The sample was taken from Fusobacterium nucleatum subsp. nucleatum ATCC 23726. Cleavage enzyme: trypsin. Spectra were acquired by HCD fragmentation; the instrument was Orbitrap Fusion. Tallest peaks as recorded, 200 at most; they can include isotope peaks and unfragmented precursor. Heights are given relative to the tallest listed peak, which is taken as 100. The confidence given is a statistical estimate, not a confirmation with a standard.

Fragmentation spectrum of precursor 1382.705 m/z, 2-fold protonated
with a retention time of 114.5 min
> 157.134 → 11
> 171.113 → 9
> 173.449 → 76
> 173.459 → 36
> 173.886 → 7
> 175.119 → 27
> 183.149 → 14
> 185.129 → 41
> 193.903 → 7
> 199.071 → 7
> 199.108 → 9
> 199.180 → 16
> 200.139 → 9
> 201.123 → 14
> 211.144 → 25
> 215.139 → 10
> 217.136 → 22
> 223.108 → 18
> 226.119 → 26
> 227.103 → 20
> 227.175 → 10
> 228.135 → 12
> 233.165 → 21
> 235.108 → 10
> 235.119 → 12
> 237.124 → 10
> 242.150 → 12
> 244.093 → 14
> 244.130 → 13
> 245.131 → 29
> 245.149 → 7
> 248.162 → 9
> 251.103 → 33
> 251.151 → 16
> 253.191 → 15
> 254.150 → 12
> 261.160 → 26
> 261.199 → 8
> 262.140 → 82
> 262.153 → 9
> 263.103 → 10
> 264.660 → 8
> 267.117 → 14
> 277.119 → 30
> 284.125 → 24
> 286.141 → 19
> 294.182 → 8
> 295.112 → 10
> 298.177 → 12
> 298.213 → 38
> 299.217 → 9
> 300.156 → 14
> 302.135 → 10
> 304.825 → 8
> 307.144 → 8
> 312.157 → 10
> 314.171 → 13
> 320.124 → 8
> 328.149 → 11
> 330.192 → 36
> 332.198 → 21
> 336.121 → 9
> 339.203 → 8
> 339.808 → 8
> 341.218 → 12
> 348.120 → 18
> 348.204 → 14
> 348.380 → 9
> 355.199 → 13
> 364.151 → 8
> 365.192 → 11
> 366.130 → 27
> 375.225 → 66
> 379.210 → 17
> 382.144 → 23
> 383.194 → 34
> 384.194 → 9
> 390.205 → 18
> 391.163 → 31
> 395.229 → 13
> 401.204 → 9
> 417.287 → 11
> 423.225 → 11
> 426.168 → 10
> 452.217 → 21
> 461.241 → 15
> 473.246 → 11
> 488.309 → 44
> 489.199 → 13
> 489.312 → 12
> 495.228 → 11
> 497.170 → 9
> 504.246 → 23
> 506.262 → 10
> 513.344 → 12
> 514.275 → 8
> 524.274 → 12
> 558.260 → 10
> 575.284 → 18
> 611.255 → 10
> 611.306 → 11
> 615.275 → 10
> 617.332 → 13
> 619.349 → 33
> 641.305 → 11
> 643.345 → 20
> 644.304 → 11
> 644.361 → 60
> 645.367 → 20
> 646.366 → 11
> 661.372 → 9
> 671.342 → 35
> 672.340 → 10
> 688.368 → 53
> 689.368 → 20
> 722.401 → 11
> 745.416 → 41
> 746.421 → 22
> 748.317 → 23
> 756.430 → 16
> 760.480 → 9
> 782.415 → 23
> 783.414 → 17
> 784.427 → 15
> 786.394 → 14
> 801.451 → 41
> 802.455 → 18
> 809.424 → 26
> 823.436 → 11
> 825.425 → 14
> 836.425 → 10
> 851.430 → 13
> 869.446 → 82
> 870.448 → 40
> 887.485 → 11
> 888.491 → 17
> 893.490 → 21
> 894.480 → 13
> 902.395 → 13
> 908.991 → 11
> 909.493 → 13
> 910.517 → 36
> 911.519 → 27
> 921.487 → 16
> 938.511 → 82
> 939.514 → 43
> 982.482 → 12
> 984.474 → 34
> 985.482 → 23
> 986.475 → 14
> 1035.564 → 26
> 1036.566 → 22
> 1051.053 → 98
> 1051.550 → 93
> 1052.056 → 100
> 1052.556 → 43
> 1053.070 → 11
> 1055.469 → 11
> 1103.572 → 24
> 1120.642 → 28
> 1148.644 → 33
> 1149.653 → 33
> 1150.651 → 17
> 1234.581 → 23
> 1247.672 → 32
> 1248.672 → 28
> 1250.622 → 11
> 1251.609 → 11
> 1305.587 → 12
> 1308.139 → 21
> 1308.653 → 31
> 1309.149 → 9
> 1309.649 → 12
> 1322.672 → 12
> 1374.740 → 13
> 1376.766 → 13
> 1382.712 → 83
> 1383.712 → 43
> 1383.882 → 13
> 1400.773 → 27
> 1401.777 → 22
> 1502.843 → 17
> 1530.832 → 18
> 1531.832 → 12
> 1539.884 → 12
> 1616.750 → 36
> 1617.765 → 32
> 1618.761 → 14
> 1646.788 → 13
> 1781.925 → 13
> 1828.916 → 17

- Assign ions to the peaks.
  157.134 = a2; 185.129 = b2; 244.130 = y2-H2O; 262.140 = y2; 284.125 = internal-PEG; 286.141 = internal-EGV; 298.213 = b3; 299.217 = b3 13C; 332.198 = internal-ALF; 348.120 = internal-SYN[Deamidated]-H2O; 348.204 = internal-IHP; 365.192 = internal-NIH; 366.130 = internal-SYN[Deamidated]; 375.225 = y3; 382.144 = internal-SYM; 383.194 = internal-PEGV; 390.205 = internal-LFE; 391.163 = internal-FEN; 461.241 = internal-ALFE; 473.246 = internal-MLLD; 488.309 = y4; 489.312 = y4 13C; 495.228 = internal-SYML; 497.170 = internal-N[Deamidated]SYM; 504.246 = internal-LFEN; 619.349 = y5; 671.342 = b6-NH3; 672.340 = b6-NH3 13C; 688.368 = b6; 689.368 = b6 13C; 782.415 = y6; 783.414 = y6 13C; 784.427 = b7-NH3; 801.451 = b7; 802.455 = b7 13C; 851.430 = y7-H2O; 869.446 = y7; 870.448 = y7 13C; 910.517 = a8; 911.519 = a8 13C; 921.487 = b8-NH3; 938.511 = b8; 939.514 = b8 13C; 982.482 = y17++; 984.474 = y8; 985.482 = y8 13C; 1035.564 = b9; 1036.566 = b9 13C; 1148.644 = b10; 1149.653 = b10 13C; 1150.651 = b10 13C2; 1374.740 = b12; 1502.843 = a14; 1530.832 = b14; 1531.832 = b14 13C; 1616.750 = y14; 1617.765 = y14 13C; 1618.761 = y14 13C2

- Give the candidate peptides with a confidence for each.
  1. LALFENIHPIPEGVSYN[Deamidated]SYMLLDK: near certain, 99%

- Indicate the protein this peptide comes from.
  Metallo-beta-lactamase domain protein (HMPREF0397_1186, D5RDA1), residues 21 to 44.

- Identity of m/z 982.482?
  For m/z 982.482, the assignment is y17++: the last 17 residues (HPIPEGVSYNSYMLLDK), charge 2+.

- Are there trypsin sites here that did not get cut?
  Zero missed sites.

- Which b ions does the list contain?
  b2, b3, b6, b7, b8, b9, b10, b12 and b14.